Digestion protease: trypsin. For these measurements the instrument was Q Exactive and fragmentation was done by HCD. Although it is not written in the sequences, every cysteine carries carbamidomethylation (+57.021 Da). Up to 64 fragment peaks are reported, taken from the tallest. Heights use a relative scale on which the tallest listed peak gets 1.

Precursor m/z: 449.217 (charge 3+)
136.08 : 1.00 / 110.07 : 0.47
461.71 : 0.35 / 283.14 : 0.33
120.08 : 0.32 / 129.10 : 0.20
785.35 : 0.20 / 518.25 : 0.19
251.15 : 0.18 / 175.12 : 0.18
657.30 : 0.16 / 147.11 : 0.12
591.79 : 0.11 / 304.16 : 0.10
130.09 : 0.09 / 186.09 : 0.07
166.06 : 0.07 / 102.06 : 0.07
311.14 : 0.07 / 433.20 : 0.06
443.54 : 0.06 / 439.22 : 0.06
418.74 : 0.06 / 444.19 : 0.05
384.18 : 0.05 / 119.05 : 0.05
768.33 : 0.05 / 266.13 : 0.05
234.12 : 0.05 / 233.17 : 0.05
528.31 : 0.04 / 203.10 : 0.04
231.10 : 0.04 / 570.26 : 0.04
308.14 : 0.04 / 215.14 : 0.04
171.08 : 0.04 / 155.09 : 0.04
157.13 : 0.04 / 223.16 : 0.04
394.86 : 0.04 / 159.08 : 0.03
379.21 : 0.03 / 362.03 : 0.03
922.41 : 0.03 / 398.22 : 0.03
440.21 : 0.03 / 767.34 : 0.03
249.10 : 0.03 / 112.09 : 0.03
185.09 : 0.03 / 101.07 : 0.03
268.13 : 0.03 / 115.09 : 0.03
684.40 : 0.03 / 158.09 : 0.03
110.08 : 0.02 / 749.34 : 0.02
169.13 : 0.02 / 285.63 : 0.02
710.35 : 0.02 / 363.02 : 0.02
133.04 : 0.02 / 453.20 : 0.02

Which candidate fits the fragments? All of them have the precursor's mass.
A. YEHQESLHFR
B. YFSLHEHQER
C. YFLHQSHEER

C, peptide YFLHQSHEER. Matched b and y ions stand at 3 for A, 5 for B and 12 for C.

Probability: 99%
Annotation: immonium Y = 136.08, immonium H = 110.07, y7++ = 461.71, a2 = 283.14, immonium F = 120.08, y6 = 785.35, y8++ = 518.25, internal LH = 251.15, y1 = 175.12, y5 = 657.30, y9++ = 591.79, y2 = 304.16, immonium E = 102.06, b2 = 311.14, y3 = 433.20, precursor-NH3+++ = 443.54, y6-H2O++ = 384.18, y6-NH3 = 768.33, internal HQ = 266.13, y4 = 570.26, y7+++ = 308.14, internal LH-CO = 223.16, y9+++ = 394.86, internal LHQ = 379.21, y7 = 922.41, internal FLH = 398.22, y6-H2O = 767.34, immonium R-NH3 = 112.09, immonium Q = 101.07, y1-NH3 = 158.09, y4++ = 285.63, y7-NH3++ = 453.20